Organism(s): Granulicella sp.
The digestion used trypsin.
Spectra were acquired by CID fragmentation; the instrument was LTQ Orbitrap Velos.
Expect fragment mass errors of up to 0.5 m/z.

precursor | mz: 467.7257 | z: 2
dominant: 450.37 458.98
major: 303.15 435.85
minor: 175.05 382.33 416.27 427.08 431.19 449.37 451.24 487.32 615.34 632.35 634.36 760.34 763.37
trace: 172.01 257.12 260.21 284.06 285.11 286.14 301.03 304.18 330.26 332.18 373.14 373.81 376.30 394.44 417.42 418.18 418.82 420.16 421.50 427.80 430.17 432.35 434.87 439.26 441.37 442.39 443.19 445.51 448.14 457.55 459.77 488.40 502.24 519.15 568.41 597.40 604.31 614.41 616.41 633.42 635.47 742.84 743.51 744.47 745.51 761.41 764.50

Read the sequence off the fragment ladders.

A neutral mass of 933.437 Da follows from the precursor at m/z 467.7257 with charge 2+.

The y ions, taken from the C-terminus, build up from water plus a proton (19.018):
y1 175.05: +156.03 = R
y2 303.15: +128.10 = K/Q
y3 416.27: +113.12 = L/I
y4 487.32: +71.05 = A
y5 634.36: +147.04 = possibly F, or M(+15.99)
y6 763.37: +129.01 = E
MH+ exceeds the last y ion by 171.07, corresponding to a gap consistent with G + N

b series, read from the N-terminus, starting from a proton (1.007):
b2 172.01: +171.00 = a gap consistent with G + N
b3 301.03: +129.02 = E
b4 448.14: +147.11 = possibly F, or M(+15.99)
b5 519.15: +71.01 = A
b6 632.35: +113.20 = L/I
b7 760.34: +127.99 = K/Q
Delta (MH+ - H2O - last b): 156.09 = R

Combined: [gap 171.00]E[gap 147.11]AL(K/Q)R. These steps give only the mass of each gap. L stands for leucine or isoleucine, which have the same mass.

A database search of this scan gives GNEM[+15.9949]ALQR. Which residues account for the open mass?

171.00 = GN (calculated 171.064)
147.11 = M[+15.9949] (calculated 147.035)
The peptide's calculated mass is 933.434 Da.

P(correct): 99%
Peak labels: y(1) +R (175.05); y(2) +Q (303.15); y(3) +L (416.27); y(4) +A (487.32); y(5) +M[+15.9949] (634.36); y(6) +E (763.37); y(6)^2+ (382.33); y(7)^2+ +N (439.26); b(2) +GN (172.01); b(3) +E (301.03); b(4) +M[+15.9949] (448.14); b(5) +A (519.15); b(6) +L (632.35); b(7) +Q (760.34); y(2)-NH3 (286.14); b(3)-NH3 (284.06); b(4)-H2O (430.17); b(4)-NH3 (431.19); b(5)-NH3 (502.24); a(4) (420.16); a(6) (604.31); parent-H2O^2+ (458.98); y(3) 13C (417.42); b(4)-NH3 13C (432.35); y(4) 13C (488.40); b(6) 13C (633.42); y(5) 13C (635.47); b(7) 13C (761.41); y(6) 13C (764.50)